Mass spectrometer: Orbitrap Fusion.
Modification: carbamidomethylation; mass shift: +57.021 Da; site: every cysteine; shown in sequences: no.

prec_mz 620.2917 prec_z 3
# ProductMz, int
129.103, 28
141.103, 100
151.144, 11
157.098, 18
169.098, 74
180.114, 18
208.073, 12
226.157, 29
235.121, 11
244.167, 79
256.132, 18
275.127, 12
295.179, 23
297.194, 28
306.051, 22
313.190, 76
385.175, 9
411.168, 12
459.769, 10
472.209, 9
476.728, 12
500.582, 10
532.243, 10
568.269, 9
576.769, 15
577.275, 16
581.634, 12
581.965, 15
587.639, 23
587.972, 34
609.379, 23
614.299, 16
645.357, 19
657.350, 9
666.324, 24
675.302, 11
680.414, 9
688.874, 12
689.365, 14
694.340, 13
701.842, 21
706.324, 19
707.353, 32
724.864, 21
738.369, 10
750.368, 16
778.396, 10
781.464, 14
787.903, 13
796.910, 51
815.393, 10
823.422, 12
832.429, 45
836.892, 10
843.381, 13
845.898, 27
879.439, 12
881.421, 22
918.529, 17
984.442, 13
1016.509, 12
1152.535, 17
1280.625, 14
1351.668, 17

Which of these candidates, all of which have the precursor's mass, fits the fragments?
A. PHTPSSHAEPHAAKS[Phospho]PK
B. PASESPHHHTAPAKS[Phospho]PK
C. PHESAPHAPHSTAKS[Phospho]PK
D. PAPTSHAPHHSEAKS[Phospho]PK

The answer is B, PASESPHHHTAPAKS[Phospho]PK. Matches among the b and y ions: 6 for A, 19 for B, 5 for C and 6 for D.

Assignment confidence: almost certain, 99%
Labelled peaks: 244.17 (y2) | 411.17 (y3) | 707.35 (y6) | 778.40 (y7) | 879.44 (y8) | 1016.51 (y9) | 577.28 (y10²⁺) | 694.34 (y12²⁺) | 845.90 (y15²⁺) | 881.42 (y16²⁺) | 169.10 (b2) | 256.13 (b3) | 385.18 (b4) | 472.21 (b5) | 706.32 (b7) | 843.38 (b8) | 1152.54 (b11) | 576.77 (b11²⁺) | 724.86 (b14²⁺) | 129.10 (y1-H2O) | 226.16 (y2-H2O) | 313.19 (y3-H3PO4) | 157.10 (y3-H3PO4²⁺) | 609.38 (y6-H3PO4) | 680.41 (y7-H3PO4) | 781.46 (y8-H3PO4) | 918.53 (y9-H3PO4) | 459.77 (y9-H3PO4²⁺) | 568.27 (y10-H2O²⁺) | 645.36 (y12-H3PO4²⁺) | 688.87 (y13-H3PO4²⁺) | 796.91 (y15-H3PO4²⁺) | 836.89 (y15-H2O²⁺) | 832.43 (y16-H3PO4²⁺) | 532.24 (b10-H2O²⁺) | 141.10 (a2) | 815.39 (a8) | 587.64 (p-H3PO4³⁺) | 614.30 (p-H2O³⁺) | 235.12 (internal-PH) | 275.13 (internal-HH) | 297.19 (internal-PAK) | 587.97 (p-H3PO4³⁺ iso1) | 689.37 (y13-H3PO4²⁺ iso1)